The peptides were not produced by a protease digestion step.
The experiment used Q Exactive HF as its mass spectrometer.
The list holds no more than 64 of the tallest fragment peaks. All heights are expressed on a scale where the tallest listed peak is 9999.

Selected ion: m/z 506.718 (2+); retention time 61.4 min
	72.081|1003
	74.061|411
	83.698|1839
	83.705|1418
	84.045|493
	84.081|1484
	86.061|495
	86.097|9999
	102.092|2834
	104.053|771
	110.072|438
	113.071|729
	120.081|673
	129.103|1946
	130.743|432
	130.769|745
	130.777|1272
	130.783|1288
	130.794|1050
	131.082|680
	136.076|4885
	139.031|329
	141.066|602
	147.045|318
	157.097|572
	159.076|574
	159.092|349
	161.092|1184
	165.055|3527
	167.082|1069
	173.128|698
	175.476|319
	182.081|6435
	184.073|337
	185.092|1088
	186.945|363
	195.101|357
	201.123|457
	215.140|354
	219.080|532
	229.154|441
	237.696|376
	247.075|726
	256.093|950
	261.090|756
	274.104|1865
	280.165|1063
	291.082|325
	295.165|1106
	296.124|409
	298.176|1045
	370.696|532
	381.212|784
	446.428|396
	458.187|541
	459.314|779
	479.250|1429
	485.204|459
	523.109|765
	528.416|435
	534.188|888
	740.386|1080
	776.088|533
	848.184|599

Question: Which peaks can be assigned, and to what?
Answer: 182.081 -> y1 +Y | 295.165 -> y2 +L | 479.250 -> y4 +PS | 159.076 -> b2 +GT | 274.104 -> b3 +D | 534.188 -> b5 +ME | 141.066 -> b2-H2O | 256.093 -> b3-H2O | 131.082 -> a2 | 157.097 -> int PS-CO | 167.082 -> int PS-H2O | 173.128 -> int SL-CO | 185.092 -> int PS | 201.123 -> int SL | 219.080 -> int DM-CO | 247.075 -> int DM | 261.090 -> int ME | 280.165 -> int PSL-H2O | 298.176 -> int PSL | 74.061 -> immonium T | 84.045 -> immonium E-H2O | 86.097 -> immonium L/I | 104.053 -> immonium M | 136.076 -> immonium Y

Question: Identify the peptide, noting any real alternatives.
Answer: {"GTDMEPSLY": "99%"}